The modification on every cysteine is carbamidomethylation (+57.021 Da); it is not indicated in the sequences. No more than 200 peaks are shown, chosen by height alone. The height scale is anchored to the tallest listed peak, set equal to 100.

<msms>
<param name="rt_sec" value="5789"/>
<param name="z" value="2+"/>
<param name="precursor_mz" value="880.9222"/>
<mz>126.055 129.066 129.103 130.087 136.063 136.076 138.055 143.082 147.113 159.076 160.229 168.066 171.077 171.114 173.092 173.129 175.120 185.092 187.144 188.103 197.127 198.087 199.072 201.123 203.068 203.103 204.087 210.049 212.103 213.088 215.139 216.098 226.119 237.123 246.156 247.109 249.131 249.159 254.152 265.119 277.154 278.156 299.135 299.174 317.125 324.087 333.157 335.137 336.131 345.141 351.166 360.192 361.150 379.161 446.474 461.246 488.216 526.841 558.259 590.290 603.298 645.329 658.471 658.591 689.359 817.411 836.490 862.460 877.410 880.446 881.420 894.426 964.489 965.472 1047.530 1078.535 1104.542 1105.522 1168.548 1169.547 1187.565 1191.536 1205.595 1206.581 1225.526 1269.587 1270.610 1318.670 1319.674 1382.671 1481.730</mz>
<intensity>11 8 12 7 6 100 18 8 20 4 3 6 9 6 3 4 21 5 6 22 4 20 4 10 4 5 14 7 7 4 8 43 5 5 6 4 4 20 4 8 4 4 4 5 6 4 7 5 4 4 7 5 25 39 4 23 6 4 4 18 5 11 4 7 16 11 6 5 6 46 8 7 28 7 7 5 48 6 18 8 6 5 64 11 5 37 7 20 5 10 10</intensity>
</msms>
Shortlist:
- NTYITGM[Oxidation]FQVEGGTAR, probability 99%
Elemental formula: C75H117N21O26S; Mass error: +5.6 ppm; Explained intensity: 62%; Bonds covered: 11 of 15; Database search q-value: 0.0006; Protein match: Transthyretin-like family protein (ttr-48, Q23378); Location: 73-88; Taxon: Caenorhabditis elegans
Annotated peaks: 136.076 [Y immonium], 159.076 [TG internal], 173.092 [TA internal], 175.120 [y1], 187.144 [IT-CO internal], 188.103 [a2], 197.127 [IT-H2O internal], 198.087 [b2-H2O], 199.072 [b2-NH3], 215.139 [IT internal], 216.098 [b2], 237.123 [TY-CO internal], 246.156 [y2], 247.109 [TY-H2O internal], 249.159 [YI-CO internal], 265.119 [TY internal], 277.154 [YI internal], 345.141 [EGGT internal], 351.166 [a3], 361.150 [b3-H2O], 379.161 [b3], 461.246 [y5], 590.290 [y6], 689.359 [y7], 817.411 [y8], 964.489 [y9], 1104.542 [y11-CH4SO], 1168.548 [y11], 1169.547 [y11 isotope], 1205.595 [y12-CH4SO], 1269.587 [y12], 1318.670 [y13-CH4SO], 1319.674 [y13-CH4SO isotope], 1382.671 [y13], 1481.730 [y14-CH4SO]

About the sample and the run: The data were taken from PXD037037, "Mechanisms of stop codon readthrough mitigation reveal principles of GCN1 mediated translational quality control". The study covers Caenorhabditis elegans and Homo sapiens. Proteins were cut into peptides with trypsin. Instrument: Q Exactive HF; fragmentation: HCD.